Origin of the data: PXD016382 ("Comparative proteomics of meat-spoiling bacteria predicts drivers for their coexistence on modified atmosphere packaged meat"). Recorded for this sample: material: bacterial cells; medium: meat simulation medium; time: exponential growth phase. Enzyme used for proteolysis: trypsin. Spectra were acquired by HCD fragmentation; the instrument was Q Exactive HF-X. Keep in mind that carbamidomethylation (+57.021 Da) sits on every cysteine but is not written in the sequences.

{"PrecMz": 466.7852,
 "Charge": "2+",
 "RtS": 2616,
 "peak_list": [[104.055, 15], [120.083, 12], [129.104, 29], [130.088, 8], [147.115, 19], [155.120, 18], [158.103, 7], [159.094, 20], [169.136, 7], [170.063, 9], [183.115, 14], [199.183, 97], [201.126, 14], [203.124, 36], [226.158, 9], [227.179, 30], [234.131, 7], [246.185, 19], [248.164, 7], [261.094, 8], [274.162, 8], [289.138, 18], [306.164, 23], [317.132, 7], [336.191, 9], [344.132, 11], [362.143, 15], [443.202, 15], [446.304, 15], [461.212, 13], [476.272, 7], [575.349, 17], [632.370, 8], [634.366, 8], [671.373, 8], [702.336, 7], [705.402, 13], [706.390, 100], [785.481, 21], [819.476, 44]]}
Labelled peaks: 147.115 [y1 +K]; 246.185 [y2 +V]; 446.304 [y4 +TV]; 575.349 [y5 +E]; 706.390 [y6 +M]; 819.476 [y7 +L]; 227.179 [b2 +IL]; 129.104 [y1-H2O]; 130.088 [y1-NH3]; 199.183 [a2]; 183.115 [internal-TV-H2O]; 201.126 [internal-TV]; 261.094 [internal-ME]; 344.132 [internal-MET-H2O]; 362.143 [internal-MET]; 461.212 [internal-METV]; 104.055 [immonium M]
Plausible peptides:
1. ILMETVVK, probability 99%
Modified residues: none
Formula: C42H77N9O12S
Calculated monoisotopic mass: 931.5412 Da
Mass error: +15.6 ppm
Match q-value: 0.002
Protein: Glucose-6-phosphate isomerase (pgi, A0A1D2LA04)
Residues: 323-330
Species: Brochothrix thermosphacta